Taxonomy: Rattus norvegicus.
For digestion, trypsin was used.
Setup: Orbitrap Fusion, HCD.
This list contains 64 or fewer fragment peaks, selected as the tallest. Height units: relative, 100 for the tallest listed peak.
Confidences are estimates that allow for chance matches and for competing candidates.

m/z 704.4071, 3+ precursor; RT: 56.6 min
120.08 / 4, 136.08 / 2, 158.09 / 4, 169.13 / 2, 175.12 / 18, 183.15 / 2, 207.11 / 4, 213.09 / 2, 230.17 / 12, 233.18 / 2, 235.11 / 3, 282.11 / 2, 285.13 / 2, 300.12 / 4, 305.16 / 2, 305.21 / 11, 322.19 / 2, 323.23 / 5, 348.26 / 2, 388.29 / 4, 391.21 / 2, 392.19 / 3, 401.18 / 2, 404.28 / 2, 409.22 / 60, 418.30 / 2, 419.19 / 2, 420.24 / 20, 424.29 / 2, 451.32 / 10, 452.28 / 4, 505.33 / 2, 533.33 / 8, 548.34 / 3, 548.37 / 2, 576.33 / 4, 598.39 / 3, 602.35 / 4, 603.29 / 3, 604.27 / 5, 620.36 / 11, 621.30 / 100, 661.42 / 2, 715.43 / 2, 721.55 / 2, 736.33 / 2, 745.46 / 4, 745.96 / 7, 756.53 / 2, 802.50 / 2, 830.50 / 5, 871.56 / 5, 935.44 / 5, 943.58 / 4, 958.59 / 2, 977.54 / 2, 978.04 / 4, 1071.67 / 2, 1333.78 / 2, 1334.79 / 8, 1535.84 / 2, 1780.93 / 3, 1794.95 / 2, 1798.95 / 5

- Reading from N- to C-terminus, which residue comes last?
  The residue is arginine (R).

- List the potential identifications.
  (tmtpro)-DISPLLK(tmtpro)DPDSFR
Estimated confidence: 0.99
Lower-ranked matches: -

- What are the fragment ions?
  y_1 +R at 175.12, y_2 +F at 322.19, y_3 +S at 409.22, y_5 +PD at 621.30, y_6 +D at 736.33, b_1 +(tmtpro)-D at 420.24, b_2 +I at 533.33, b_3 +S at 620.36, b_5 +PL at 830.50, b_6 +L at 943.58, b_8++ +K(tmtpro)D at 745.96, y_1-NH3 at 158.09, y_2-NH3 at 305.16, y_3-H2O at 391.21, y_3-NH3 at 392.19, y_5-H2O at 603.29, y_5-NH3 at 604.27, b_3-H2O at 602.35, a_2 at 505.33, a_5 at 802.50, SF-CO internal at 207.11, DP internal at 213.09, SF internal at 235.11, PDS-H2O internal at 282.11, PDS internal at 300.12, K(tmtpro)D internal at 548.34, LK(tmtpro)D internal at 661.42, PLLK(tmtpro) internal at 756.53, PLLK(tmtpro)D internal at 871.56, imm. F at 120.08, whole tag at 305.21

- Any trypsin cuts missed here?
  missed=1; after K7.

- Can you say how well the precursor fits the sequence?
  The calculated m/z equals 704.4046; accordingly, the error equals +3.6 ppm.

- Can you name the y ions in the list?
  y1, y2, y3, y5 and y6.